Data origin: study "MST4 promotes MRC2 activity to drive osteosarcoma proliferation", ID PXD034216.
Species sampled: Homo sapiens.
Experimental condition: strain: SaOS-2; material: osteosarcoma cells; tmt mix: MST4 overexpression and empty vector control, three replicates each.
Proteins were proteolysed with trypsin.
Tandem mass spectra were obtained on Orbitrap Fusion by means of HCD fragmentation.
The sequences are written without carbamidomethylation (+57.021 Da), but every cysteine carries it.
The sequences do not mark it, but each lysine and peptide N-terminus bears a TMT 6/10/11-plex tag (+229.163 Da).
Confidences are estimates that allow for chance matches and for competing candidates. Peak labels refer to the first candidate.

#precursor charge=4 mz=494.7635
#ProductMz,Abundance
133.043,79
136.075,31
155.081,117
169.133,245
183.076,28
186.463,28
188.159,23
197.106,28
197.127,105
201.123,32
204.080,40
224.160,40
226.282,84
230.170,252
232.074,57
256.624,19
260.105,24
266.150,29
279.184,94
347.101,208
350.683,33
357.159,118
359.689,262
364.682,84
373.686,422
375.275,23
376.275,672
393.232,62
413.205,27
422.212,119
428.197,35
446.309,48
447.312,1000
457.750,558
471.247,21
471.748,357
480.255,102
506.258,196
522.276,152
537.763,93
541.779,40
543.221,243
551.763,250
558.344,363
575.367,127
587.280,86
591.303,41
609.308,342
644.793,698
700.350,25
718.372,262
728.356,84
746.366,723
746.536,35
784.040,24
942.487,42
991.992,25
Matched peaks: 133.043 immonium C(cam), 136.075 immonium Y, 169.133 int. PV-CO, 197.127 int. PV, 204.080 int. CA-CO, 224.160 y2++, 230.170 tag ion, 232.074 int. CA, 260.105 int. VC, 347.101 int. CAD, 357.159 int. PVC, 364.682 b4-H2O++, 373.686 b4++, 376.275 y1+, 393.232 b1+, 413.205 b5-H2O++, 422.212 b5++, 428.197 int. PVCA, 447.312 y2+, 471.748 b6++, 522.276 b2+, 543.221 int. PVCAD, 551.763 b7++, 558.344 y3-NH3+, 575.367 y3+, 587.280 b8++, 609.308 b3+, 644.793 b9++, 718.372 a4+, 728.356 b4-H2O+, 746.366 b4+, 942.487 b6+
Peptide matches:
- YESHPVCADLQAK	99%
PTMs: only the fixed ones
Formula: C81[13C]8H140N20[15N]2O26S
Calculated mass: 1975.0239 Da
Precursor mass error: +0.5 ppm
Bonds covered: 12 of 12
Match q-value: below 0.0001
Order not shown by the fragments: none